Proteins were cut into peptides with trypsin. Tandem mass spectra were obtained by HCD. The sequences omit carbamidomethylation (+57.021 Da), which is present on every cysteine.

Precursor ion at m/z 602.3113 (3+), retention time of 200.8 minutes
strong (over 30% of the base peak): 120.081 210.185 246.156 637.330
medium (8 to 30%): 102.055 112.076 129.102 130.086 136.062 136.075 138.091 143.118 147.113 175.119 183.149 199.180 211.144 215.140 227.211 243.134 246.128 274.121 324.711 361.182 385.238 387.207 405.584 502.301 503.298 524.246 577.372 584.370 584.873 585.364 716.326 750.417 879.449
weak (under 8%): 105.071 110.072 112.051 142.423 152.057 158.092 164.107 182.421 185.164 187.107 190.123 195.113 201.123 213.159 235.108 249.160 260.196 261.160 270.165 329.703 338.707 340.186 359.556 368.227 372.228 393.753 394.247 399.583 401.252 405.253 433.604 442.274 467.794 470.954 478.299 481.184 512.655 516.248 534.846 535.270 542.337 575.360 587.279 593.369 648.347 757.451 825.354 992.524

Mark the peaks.
102.055 -> imm. E; 136.075 -> imm. Y; 158.092 -> y1-NH3; 175.119 -> y1; 246.128 -> a2; 246.156 -> y2; 274.121 -> b2; 340.186 -> internal EPL; 361.182 -> y3; 387.207 -> b3; 516.248 -> b4; 524.246 -> y4; 637.330 -> y5; 716.326 -> b6; 750.417 -> y6; 879.449 -> y7

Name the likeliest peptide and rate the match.
CIIEAEPLEIIYDAR (secure, 99%)

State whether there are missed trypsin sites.
None were missed.

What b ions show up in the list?
b2, b3, b4 and b6.

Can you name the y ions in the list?
y1, y2, y3, y4, y5, y6 and y7.

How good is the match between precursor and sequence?
Calc. m/z 602.3098, error +2.4 ppm.